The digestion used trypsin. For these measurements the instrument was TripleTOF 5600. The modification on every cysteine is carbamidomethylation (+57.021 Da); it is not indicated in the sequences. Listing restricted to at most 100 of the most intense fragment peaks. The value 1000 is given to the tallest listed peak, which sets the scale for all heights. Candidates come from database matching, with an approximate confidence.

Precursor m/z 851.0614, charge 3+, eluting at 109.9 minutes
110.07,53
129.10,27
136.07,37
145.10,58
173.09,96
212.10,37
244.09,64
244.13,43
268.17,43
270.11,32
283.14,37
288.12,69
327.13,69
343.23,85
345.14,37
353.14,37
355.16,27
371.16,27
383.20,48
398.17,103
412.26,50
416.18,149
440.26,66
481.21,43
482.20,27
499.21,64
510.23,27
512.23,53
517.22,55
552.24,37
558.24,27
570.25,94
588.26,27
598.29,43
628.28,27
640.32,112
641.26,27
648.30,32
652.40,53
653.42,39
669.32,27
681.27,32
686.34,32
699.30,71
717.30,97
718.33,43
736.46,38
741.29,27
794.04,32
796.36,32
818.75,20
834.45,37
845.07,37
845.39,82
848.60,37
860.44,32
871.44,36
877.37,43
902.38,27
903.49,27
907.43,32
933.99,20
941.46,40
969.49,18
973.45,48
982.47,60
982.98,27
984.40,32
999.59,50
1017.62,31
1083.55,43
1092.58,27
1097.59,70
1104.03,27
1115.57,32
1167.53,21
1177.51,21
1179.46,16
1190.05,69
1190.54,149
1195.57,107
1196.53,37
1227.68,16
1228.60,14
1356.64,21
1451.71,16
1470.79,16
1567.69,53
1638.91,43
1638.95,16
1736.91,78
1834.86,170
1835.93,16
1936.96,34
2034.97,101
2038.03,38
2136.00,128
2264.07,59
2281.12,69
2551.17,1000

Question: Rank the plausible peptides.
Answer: TADGATAEPAVDEKPPS[Phospho]PVKS[Phospho]PVK
Certainty: confident

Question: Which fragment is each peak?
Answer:
y1-H2O	129.10
a2	145.10
b2	173.09
internal PAV	268.17
b3-H2O	270.11
b3	288.12
b4-H2O	327.13
y3	343.23
b4	345.14
b5-H2O	398.17
y4-H3PO4	412.26
b5	416.18
b6-H2O	499.21
y4	510.23
b6	517.22
b7-H2O	570.25
b7	588.26
b8-H2O	699.30
b8	717.30
b15-H2O(2+)	718.33
y7-H3PO4	736.46
b9-H2O	796.36
y7	834.45
precursor-H2O(3+)	845.07
precursor-NH3(3+)	845.39
y8-H3PO4	903.49
y17-H2O(2+)	973.45
y17(2+)	982.47
y21-H3PO4(2+)	1083.55
y10-H3PO4	1097.59
y20(2+)	1104.03
y22(2+)	1190.05
y10	1195.57
b14	1356.64
y13	1567.69
y16-H3PO4	1736.91
y16	1834.86
y18-H3PO4	1936.96
y18	2034.97
y19-H3PO4	2038.03
y19	2136.00
y21	2264.07
y22-H3PO4	2281.12
precursor	2551.17

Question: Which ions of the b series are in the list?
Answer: b2, b3, b4, b5, b6, b7, b8 and b14.

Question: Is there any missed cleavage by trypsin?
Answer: 1, located after K20.

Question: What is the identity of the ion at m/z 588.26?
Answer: The ion b7 gives the peak at m/z 588.26; it corresponds to the first 7 residues (TADGATA), charge 1+.